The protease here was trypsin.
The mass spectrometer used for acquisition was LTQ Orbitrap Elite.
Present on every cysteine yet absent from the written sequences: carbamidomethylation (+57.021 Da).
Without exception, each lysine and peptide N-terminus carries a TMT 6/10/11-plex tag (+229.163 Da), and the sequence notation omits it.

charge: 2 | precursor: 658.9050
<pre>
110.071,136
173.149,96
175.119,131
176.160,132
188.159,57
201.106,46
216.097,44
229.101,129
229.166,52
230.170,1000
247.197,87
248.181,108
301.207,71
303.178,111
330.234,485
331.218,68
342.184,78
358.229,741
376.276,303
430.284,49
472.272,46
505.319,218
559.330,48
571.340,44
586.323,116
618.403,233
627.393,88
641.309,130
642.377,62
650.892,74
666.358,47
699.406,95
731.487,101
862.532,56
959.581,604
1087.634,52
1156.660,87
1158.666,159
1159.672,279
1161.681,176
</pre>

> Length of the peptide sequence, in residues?
7 residues.

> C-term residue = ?
K, that is, lysine.

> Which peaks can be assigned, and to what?
376.28: y1; 505.32: y2; 618.40: y3; 731.49: y4; 862.53: y5; 959.58: y6; 358.23: b1; 586.32: b3; 699.41: b4; 330.23: a1; 201.11: internal-PM-CO; 229.10: internal-PM; 342.18: internal-PMI; 230.17: cleaved tag

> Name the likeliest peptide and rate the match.
- QPMILEK, 0.99

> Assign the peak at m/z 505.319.
Peak m/z 505.319 -> y2: the last 2 residues (EK), charge 1+.